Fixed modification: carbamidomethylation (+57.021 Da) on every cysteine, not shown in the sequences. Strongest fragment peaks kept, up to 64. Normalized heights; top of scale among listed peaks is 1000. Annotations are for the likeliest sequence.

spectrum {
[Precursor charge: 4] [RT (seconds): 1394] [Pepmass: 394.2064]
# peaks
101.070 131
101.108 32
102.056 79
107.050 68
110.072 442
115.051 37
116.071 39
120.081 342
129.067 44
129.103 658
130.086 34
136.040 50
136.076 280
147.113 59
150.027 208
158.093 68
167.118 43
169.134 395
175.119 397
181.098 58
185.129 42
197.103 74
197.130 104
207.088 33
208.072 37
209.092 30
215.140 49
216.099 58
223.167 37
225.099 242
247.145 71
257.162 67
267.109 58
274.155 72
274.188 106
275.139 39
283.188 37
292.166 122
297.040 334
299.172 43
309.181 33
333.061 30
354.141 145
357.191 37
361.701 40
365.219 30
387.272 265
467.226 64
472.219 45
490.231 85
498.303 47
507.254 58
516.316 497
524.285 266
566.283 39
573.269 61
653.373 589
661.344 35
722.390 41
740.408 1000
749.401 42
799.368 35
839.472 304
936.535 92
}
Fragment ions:
m/z 101.070: imm(Q)
m/z 101.108: imm(K)
m/z 102.056: imm(E)
m/z 110.072: imm(H)
m/z 120.081: imm(F)
m/z 129.103: y1-H2O
m/z 130.086: y1-NH3
m/z 147.113: y1
m/z 799.368: y7
Best hit: TDKIAFVGQEHNSK (confidence 0.55)
Neutral mass: 1572.796 Da
Another precursor seems to contribute: KYTNQPVSHELVR, charge 4, m/z 393.47; its peaks: y1 175.119, y2 274.188, b2 292.166, y3 387.272, b4 507.254, y4 516.316, y5 653.373, y6 740.408, y7 839.472

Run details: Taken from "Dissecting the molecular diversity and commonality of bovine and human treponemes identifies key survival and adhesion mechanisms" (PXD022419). The sample: material: cell pellet. The digest was prepared with trypsin. Instrument | Q Exactive.